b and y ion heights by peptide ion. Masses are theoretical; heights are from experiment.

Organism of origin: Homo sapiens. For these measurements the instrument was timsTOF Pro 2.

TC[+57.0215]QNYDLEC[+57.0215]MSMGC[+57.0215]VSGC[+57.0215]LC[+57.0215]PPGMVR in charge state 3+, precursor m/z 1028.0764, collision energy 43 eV
274.187 41 y2
328.681 59 y6++
390.144 33 b3
408.696 64 y7++
462.249 17 y4
465.238 34 y8++
504.187 76 b4
545.254 28 y9++
559.302 92 y5
617.280 55 y11++
656.355 100 y6
667.250 28 b5
782.277 32 b6
816.385 49 y7
895.361 29 b7
1024.404 30 b8
1029.913 16 y18++
1089.500 14 y9
1094.434 30 y19++
1146.522 41 y10
1184.435 59 b9
1233.554 46 y11
1332.622 95 y12
1402.507 13 b11
1549.674 14 y14
1590.569 61 b13

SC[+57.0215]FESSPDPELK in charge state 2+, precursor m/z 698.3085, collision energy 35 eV
248.070 25 b2
260.197 34 y2
389.239 5 y3
395.138 30 b3
486.292 100 y4
524.181 17 b4
611.213 23 b5
698.245 6 b6
698.372 30 y6
785.404 24 y7
872.436 33 y8
910.325 15 b8
1001.479 26 y9
1148.547 5 y10

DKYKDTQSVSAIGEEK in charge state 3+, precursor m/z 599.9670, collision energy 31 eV
244.129 10 b2
276.155 30 y2
405.198 8 y3
440.214 76 b7++
462.219 29 y4
483.730 17 b8++
535.287 38 b4
575.304 54 y5
646.341 38 y6
733.373 100 y7
777.886 40 y14++
832.441 21 y8
919.473 8 y9
966.453 21 b8
1148.579 8 y11
1223.590 10 b11

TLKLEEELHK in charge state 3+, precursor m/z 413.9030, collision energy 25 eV
284.172 46 y2
343.234 26 b3
397.256 57 y3
456.318 52 b4
513.285 49 y8++
655.341 100 y5
714.403 37 b6
897.468 64 y7

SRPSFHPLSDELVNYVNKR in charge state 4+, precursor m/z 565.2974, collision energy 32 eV
244.140 47 b2
303.214 35 y2
356.680 41 b6++
405.206 18 b7++
417.257 38 y3
428.225 34 b4
461.748 78 b8++
505.264 54 b9++
516.325 30 y4
562.778 72 b10++
567.817 94 y9++
575.294 8 b5
627.299 100 b11++
679.389 64 y5
683.841 28 b12++
712.353 92 b6
790.397 9 b14++
793.432 20 y6
892.500 30 y7
1005.584 9 y8
1249.654 8 y10

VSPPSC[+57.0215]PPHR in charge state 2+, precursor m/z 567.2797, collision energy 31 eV
506.283 96 y4
666.314 48 y5
753.346 100 y6
850.399 87 y7
947.452 23 y8
1034.484 48 y9

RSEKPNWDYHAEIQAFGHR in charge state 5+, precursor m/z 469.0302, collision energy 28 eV
244.140 100 b2
312.178 60 y2
369.199 49 y3
501.278 11 b4
516.268 39 y4
587.305 78 y5
588.775 49 b9++
657.305 27 b10++
692.823 16 b11++
715.363 11 y6
757.345 33 b12++
828.448 40 y7
1013.480 11 b8
1015.479 38 b17++

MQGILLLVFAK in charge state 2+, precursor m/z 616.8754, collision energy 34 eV
317.128 47 b3
365.218 63 y3
430.212 17 b4
577.371 92 y5
656.380 55 b6
690.455 55 y6
803.539 100 y7
973.644 40 y9
1101.703 82 y10

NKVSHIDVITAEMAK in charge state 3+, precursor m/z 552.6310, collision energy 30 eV
349.190 11 y3
478.233 77 y4
549.270 56 y5
566.305 25 b5
614.324 100 y11++
650.318 26 y6
893.484 12 b8
977.497 41 y9

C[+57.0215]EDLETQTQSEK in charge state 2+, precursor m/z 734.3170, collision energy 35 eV
290.081 11 b2
363.187 9 y3
405.107 100 b3
491.246 57 y4
518.192 37 b4
592.294 54 y5
647.234 19 b5
720.352 41 y6
748.282 41 b6
821.400 54 y7
876.340 19 b7
950.443 61 y8
1063.527 9 y9
1178.554 45 y10

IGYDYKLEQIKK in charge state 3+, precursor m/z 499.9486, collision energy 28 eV
275.208 100 y2
516.350 22 y4
525.321 20 y8++
582.835 68 y9++
645.393 36 y5
664.366 25 y10++
692.877 29 y11++
758.477 74 y6
886.572 11 y7
982.488 43 b8
1049.635 10 y8
1164.662 11 y9